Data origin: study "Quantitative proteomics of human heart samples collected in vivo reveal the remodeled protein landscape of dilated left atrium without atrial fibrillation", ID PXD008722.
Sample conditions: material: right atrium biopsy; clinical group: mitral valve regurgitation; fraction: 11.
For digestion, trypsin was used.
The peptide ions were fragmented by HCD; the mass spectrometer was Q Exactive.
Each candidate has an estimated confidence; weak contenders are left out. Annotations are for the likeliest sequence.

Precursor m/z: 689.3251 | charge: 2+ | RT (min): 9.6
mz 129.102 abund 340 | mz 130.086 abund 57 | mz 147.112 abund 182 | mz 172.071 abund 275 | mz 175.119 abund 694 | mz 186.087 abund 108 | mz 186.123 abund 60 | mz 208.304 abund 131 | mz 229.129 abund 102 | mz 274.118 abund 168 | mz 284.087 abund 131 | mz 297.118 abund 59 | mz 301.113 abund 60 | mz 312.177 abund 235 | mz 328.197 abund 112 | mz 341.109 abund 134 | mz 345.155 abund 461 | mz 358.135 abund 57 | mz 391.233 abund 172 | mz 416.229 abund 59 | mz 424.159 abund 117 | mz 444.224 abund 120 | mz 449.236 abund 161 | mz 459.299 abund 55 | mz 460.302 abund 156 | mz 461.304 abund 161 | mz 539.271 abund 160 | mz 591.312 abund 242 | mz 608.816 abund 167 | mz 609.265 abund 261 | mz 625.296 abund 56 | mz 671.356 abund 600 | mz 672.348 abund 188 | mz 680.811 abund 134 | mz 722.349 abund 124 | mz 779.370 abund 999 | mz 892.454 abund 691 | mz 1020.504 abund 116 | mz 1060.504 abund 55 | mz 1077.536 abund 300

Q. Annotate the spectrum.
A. b2 172.071, y1 175.119, int. GQ 186.087, b3-17 284.087, b3 301.113, y2 312.177, b4-17 341.109, b4 358.135, int. LGLC[Carbamidomethyl] 444.224, y3 449.236, y9^2+ 539.271, y4 609.265, precursor-17^2+ 680.811, y5 722.349, y6 779.370, y7 892.454, y8 1020.504, y9-17 1060.504, y9 1077.536

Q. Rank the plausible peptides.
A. GNEGQLGLC[Carbamidomethyl]HHR
Reliability: 99%
Competing matches: -